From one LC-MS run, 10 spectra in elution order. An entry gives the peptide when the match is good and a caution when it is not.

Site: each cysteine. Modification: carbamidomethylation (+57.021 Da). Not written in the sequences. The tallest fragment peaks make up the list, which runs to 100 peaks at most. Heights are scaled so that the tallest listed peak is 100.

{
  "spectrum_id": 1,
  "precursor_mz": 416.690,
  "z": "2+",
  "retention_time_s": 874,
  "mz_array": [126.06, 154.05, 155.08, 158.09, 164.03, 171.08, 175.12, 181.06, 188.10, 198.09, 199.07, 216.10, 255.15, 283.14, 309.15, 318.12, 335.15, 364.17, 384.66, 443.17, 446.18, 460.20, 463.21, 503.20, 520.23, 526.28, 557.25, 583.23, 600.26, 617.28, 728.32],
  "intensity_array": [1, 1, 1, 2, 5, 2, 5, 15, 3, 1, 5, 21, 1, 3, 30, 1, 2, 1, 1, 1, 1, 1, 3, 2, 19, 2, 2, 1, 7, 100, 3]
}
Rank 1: SQPGQCR - 95%
Fragment annotation: 175.12 y1; 335.15 y2; 463.21 y3; 520.23 y4; 617.28 y5; 309.15 y5(2+); 216.10 b2; 158.09 y1-NH3; 318.12 y2-NH3; 446.18 y3-NH3; 503.20 y4-NH3; 600.26 y5-NH3; 728.32 y6-NH3; 198.09 b2-H2O; 199.07 b2-NH3; 188.10 a2; 155.08 int PG; 283.14 int QPG; 443.17 int PGQC

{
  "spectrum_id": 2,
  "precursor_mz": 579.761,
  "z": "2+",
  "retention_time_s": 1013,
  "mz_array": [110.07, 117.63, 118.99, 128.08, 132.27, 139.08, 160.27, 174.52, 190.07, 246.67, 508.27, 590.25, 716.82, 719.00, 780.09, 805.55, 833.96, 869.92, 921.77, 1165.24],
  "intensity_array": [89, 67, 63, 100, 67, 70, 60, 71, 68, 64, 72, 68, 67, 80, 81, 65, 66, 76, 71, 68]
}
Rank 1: unidentified

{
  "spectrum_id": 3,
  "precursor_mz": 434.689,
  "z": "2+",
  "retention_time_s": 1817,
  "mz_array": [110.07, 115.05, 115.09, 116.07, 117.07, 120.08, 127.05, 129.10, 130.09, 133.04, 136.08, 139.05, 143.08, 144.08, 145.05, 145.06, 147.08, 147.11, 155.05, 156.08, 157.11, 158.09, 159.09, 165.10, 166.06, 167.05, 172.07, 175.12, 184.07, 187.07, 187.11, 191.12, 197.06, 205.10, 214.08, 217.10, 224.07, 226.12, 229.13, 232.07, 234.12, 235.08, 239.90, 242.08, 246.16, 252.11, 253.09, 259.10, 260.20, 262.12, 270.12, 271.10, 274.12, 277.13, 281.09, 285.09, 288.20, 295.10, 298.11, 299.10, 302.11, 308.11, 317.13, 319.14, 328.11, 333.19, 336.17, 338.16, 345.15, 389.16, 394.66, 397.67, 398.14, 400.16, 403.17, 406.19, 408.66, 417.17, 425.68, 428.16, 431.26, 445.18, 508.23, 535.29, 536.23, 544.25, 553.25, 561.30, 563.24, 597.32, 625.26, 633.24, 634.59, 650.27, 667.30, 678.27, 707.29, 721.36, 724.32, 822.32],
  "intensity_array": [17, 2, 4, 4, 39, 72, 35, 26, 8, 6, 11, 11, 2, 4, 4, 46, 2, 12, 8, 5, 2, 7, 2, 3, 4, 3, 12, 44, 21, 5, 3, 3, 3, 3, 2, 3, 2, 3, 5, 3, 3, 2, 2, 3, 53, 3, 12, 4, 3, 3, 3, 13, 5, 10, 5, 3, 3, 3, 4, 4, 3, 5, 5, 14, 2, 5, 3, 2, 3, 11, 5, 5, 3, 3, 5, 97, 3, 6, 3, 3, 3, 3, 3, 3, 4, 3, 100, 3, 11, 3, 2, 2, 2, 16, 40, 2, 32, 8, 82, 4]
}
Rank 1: GSGNFCAR - 98%
Fragment annotation: 175.12 y1; 246.16 y2; 406.19 y3; 553.25 y4; 277.13 y4(2+); 667.30 y5; 724.32 y6; 145.06 b2; 157.11 y1-H2O; 158.09 y1-NH3; 229.13 y2-NH3; 389.16 y3-NH3; 536.23 y4-NH3; 650.27 y5-NH3; 707.29 y6-NH3; 397.67 y7-NH3(2+); 127.05 b2-H2O; 184.07 b3-H2O; 298.11 b4-H2O; 299.10 b4-NH3; 445.18 b5-H2O; 117.07 a2; 425.68 precursor-H2O(2+); 144.08 int GN-CO; 172.07 int GN; 232.07 int CA; 234.12 int NF-CO; 259.10 int SGN; 262.12 int NF; 308.11 int FC; 319.14 int GNF; 120.08 imm F; 133.04 imm C(cam)

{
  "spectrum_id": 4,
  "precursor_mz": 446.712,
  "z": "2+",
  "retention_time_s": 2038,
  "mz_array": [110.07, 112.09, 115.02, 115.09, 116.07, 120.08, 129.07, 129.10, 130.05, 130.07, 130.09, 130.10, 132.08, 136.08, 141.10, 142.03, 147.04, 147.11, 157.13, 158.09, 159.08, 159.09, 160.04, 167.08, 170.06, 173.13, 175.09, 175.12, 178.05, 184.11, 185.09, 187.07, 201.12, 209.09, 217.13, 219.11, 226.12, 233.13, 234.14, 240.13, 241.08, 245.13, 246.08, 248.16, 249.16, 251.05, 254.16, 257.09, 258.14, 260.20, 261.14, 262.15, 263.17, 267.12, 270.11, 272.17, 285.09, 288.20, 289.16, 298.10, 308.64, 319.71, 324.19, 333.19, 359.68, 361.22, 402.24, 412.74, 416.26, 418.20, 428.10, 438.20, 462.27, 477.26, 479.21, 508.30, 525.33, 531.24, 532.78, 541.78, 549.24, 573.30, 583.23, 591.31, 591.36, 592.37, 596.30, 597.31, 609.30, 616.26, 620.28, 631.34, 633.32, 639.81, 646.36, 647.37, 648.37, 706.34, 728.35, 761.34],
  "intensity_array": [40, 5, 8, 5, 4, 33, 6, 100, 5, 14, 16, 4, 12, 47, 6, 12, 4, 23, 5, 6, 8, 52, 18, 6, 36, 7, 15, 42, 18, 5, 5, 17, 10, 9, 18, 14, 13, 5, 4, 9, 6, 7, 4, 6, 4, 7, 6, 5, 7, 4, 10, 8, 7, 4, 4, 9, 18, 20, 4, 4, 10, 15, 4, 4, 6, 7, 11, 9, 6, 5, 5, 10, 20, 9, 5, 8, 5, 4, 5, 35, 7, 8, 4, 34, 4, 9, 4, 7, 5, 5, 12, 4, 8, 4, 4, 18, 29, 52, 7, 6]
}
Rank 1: WDETVSR - 98%
Fragment annotation: 175.12 y1; 262.15 y2; 361.22 y3; 462.27 y4; 591.31 y5; 706.34 y6; 158.09 y1-NH3; 245.13 y2-NH3; 573.30 y5-H2O; 438.20 precursor-NH3(2+); 112.09 imm R-NH3; 159.09 imm W

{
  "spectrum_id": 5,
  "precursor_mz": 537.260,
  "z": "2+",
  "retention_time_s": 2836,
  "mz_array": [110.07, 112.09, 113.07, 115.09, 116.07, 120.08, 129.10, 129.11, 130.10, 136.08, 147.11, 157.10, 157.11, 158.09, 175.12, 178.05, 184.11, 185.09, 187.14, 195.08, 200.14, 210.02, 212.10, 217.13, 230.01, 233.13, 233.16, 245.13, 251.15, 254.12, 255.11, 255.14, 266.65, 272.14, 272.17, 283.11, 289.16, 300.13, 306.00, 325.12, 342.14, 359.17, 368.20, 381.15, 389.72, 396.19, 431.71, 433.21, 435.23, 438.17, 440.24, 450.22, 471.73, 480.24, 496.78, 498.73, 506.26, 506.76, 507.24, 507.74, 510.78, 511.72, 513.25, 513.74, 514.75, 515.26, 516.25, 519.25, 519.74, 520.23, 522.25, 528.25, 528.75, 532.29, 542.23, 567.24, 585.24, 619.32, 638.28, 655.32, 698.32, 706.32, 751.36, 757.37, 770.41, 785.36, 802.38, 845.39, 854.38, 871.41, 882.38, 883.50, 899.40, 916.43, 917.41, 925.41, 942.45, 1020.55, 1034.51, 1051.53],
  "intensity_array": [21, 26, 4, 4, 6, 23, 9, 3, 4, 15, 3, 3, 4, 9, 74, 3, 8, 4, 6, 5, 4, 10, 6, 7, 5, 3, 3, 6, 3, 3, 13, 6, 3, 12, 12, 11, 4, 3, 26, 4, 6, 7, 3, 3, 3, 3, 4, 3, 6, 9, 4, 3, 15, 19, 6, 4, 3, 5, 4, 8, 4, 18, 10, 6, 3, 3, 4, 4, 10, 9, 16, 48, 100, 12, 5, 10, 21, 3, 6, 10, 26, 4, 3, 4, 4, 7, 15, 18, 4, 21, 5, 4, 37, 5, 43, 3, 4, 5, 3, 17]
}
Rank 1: RDSGPSGGANR - 40%
Fragment annotation: 175.12 y1; 289.16 y2; 802.38 y9; 917.41 y10; 272.14 b2; 359.17 b3; 513.25 b5; 785.36 b9; 899.40 b10; 157.11 y1-H2O; 158.09 y1-NH3; 698.32 y8-NH3; 254.12 b2-H2O; 255.11 b2-NH3; 342.14 b3-NH3; 882.38 b10-NH3; 129.11 a1; 757.37 a9; 871.41 a10; 528.25 precursor-H2O(2+); 528.75 precursor-NH3(2+); 157.10 int PS-CO; 185.09 int PS; 300.13 int GGAN; 112.09 imm R-NH3

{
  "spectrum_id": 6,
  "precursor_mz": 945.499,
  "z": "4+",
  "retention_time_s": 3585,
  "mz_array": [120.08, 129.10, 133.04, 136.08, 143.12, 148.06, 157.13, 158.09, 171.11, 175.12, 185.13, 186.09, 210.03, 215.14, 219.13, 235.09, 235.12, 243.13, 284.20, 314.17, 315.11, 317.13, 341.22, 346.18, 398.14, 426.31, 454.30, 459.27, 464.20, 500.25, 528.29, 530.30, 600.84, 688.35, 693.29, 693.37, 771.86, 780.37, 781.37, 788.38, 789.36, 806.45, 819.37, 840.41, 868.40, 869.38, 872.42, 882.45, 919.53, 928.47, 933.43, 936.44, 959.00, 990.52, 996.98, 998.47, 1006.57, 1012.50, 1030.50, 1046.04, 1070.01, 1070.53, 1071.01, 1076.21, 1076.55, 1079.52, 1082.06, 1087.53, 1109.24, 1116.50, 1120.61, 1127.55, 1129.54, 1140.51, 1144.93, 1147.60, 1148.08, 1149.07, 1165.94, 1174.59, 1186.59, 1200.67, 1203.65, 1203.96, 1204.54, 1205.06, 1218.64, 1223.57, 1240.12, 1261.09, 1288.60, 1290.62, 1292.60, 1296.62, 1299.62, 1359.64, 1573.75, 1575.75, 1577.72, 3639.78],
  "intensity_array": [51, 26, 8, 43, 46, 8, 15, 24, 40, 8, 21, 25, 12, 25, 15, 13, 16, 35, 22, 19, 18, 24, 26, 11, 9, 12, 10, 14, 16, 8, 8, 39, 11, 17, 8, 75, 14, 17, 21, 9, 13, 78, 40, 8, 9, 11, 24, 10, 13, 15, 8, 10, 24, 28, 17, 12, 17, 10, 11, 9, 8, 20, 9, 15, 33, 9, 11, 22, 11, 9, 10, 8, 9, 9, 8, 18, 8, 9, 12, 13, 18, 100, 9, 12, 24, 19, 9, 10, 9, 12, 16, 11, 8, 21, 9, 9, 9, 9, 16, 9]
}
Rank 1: unidentified

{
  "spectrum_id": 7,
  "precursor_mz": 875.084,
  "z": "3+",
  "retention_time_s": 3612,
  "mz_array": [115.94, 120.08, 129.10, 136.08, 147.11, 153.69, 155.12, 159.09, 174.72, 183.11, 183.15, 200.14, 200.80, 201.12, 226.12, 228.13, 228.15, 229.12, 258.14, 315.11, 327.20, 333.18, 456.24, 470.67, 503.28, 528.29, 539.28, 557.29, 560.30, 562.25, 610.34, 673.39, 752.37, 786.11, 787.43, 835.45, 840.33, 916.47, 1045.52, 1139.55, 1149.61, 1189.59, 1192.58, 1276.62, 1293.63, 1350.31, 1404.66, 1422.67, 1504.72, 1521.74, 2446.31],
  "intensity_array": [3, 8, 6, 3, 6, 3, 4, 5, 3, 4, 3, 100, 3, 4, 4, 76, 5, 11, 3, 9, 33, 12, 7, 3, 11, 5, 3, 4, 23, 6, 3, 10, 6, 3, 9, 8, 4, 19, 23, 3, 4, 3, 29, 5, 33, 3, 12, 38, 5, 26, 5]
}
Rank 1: unassigned

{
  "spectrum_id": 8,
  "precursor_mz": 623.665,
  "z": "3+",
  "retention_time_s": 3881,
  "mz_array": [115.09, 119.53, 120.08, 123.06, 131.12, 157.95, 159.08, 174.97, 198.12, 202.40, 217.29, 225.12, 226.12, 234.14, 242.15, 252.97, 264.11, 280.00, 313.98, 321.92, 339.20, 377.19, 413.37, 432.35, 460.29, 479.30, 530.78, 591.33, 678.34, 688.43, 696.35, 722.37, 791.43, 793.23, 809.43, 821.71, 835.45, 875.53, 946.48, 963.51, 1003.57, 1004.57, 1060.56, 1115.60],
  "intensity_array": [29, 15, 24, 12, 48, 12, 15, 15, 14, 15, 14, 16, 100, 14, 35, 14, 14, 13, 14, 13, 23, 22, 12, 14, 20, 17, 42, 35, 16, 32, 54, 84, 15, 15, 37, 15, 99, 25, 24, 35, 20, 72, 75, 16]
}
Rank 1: GHSLPFGIPQLMMALTR - 90%
Fragment annotation: 460.29 y4; 591.33 y5; 722.37 y6; 835.45 y7; 963.51 y8; 1060.56 y9; 530.78 y9(2+); 696.35 b7; 809.43 b8; 946.48 y8-NH3; 264.11 b3-H2O; 377.19 b4-H2O; 678.34 b7-H2O; 791.43 b8-H2O; 198.12 int PQ-CO; 226.12 int PQ; 242.15 int QL; 339.20 int IPQ; 120.08 imm F

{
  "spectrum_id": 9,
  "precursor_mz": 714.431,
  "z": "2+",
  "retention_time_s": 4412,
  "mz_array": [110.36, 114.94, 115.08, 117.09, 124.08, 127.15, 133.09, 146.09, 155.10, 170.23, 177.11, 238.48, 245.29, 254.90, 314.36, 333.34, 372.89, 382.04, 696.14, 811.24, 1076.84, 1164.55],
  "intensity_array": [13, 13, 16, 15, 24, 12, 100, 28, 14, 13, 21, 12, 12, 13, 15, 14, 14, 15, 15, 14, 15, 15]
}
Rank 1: none found

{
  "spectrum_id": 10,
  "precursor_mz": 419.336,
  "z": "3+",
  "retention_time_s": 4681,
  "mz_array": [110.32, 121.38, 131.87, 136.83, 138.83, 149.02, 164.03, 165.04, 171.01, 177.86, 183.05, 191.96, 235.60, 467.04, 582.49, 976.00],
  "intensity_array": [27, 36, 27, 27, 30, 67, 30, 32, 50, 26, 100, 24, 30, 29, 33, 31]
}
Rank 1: no reliable match

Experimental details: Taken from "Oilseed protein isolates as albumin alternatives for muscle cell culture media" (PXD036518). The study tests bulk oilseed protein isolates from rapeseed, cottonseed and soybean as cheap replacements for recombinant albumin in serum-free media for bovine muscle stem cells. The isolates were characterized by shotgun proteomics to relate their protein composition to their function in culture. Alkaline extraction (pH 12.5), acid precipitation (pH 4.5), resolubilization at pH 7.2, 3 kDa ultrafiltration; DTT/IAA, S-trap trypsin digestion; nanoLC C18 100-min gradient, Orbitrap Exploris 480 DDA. Experimental condition: organism: Glycine max; material: soybean protein isolate; extract: alkaline extraction, acid precipitation, soluble at pH 7.2, ultrafiltration 3 kDa. The sample was digested using trypsin. The fragmentation method was HCD, and the measurements were made on Orbitrap Exploris 480.